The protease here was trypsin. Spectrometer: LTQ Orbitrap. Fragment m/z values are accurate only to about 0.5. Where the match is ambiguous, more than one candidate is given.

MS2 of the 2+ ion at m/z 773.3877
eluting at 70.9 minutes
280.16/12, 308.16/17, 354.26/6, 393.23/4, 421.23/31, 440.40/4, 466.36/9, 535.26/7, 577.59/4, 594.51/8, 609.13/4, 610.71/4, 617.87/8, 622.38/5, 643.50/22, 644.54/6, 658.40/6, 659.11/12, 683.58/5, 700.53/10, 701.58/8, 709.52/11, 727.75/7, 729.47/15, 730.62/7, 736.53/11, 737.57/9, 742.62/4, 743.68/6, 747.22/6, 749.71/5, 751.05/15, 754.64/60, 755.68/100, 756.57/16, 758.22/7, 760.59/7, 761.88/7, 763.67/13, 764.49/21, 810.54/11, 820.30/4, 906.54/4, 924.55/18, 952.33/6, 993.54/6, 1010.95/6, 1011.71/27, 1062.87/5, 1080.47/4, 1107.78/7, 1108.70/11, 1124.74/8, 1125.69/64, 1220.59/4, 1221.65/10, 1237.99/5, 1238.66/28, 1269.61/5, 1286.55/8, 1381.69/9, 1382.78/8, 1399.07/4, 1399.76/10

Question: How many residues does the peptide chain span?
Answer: The peptide has 13 residues.

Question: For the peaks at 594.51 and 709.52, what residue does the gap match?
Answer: The difference is 115.01, which corresponds to aspartate (D), residue mass 115.03.

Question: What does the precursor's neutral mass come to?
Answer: Take the m/z, subtract 1.00728, multiply what remains by 2, and you get 1544.761 Da.

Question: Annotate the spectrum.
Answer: 466.36 (y4), 594.51 (y5), 709.52 (y6), 810.54 (y7), 924.55 (y8), 1011.71 (y9), 1125.69 (y10), 1238.66 (y11), 308.16 (b2), 421.23 (b3), 535.26 (b4), 622.38 (b5), 952.33 (b8), 1080.47 (b9), 906.54 (y8-H2O), 993.54 (y9-H2O), 1107.78 (y10-H2O), 1108.70 (y10-NH3), 1221.65 (y11-NH3), 820.30 (b7-NH3), 280.16 (a2), 393.23 (a3), 764.49 (precursor-H2O 2+)

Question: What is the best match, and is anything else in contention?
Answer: C(cam)FINSNTDQSLIK(+6)
Confidence: 99%

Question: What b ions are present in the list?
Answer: b2, b3, b4, b5, b8 and b9.

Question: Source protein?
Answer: Inhibitory regulator protein IRA1 (IRA1, P18963), residues 2162 to 2174.

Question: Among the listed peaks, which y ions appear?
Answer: y4, y5, y6, y7, y8, y9, y10 and y11.